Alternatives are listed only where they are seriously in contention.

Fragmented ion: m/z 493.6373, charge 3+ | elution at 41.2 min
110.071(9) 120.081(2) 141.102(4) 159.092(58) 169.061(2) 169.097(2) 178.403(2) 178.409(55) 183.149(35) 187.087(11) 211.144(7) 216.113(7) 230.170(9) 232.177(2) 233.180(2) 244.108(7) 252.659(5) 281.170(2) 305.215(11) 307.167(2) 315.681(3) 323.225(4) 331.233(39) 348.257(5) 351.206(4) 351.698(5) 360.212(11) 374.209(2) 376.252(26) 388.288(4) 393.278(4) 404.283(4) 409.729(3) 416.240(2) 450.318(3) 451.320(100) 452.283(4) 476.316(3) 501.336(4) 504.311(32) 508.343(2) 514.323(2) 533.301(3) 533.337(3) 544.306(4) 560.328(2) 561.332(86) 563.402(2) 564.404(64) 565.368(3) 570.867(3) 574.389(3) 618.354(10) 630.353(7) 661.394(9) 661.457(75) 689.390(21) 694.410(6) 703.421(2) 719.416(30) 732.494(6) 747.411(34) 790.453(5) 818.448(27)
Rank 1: (tmtpro)-AQGWAPLK(tmtpro)
Confidence in the match: near certain, 99%
Modified residues: a TMTpro tag on the N-terminus and a TMTpro tag on K8 | Chemical formula: C57[13C]14H113N13[15N]4O16 | Monoisotopic mass: 1477.8902 Da | Precursor mass error: -0.1 ppm | Bonds covered: 7 of 7 | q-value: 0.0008 | Observed mass: 1477.890 Da
Interpreted peaks: 451.320 = y1 | 561.332 = b3 | 661.457 = y3 | 564.404 = y2 | 159.092 = Imm-W | 331.233 = y3++ | 183.149 = int. PL-CO | 747.411 = b4 | 504.311 = b2 | 719.416 = a4 | 818.448 = b5 | 376.252 = b1 | 305.215 = intact tag | 216.113 = int. GW-CO | 211.144 = int. PL | 244.108 = int. GW | 732.494 = y4 | 348.257 = a1 | 790.453 = a5 | 544.306 = b3-NH3 | 141.102 = int. AP-CO | 476.316 = a2 | 533.337 = a3 | 169.097 = int. AP

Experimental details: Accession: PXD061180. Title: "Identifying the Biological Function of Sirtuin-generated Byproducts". Source species: Homo sapiens. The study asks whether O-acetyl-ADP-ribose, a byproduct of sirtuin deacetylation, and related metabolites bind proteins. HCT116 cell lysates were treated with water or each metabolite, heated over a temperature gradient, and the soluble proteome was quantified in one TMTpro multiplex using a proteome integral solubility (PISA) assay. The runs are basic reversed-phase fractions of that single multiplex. The protein sample was treated with trypsin for digestion. Instrument: Orbitrap Fusion Lumos (fragmentation by HCD).